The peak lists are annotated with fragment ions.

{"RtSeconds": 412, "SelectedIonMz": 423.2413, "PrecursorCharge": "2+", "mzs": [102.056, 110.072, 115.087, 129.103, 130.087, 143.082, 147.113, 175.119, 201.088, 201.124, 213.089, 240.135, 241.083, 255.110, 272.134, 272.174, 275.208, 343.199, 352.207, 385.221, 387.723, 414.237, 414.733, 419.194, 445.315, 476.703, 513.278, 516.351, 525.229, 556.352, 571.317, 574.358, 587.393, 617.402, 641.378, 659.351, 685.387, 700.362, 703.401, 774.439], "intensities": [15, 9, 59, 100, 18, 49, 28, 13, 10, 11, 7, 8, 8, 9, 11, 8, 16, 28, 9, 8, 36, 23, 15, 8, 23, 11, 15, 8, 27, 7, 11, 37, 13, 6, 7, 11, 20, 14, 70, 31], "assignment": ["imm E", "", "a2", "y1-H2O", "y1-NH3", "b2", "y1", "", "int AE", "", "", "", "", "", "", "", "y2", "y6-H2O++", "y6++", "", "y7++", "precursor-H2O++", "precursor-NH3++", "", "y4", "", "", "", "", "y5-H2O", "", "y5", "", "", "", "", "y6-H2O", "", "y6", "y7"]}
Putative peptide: AAEEGLKK (confidence 99%)
Modifications: none; Calculated mass: 844.4654 Da; Error: +3.1 ppm; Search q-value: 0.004

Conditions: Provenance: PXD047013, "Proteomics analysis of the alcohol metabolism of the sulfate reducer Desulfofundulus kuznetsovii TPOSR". Biological source: Desulfofundulus sp. TPOSR. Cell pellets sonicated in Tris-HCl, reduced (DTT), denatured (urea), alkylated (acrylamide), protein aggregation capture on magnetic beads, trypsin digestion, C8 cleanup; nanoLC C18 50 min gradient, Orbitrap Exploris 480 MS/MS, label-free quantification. Conditions of this sample: strain: TPOSR (DSM 110707); genome: GCF_011393055.1; material: cells; treatment: lactate (20 mM) as electron donor; time: mid-exponential phase. Peptides were generated by digestion with trypsin. Spectra were recorded on Orbitrap Exploris 480 using HCD fragmentation.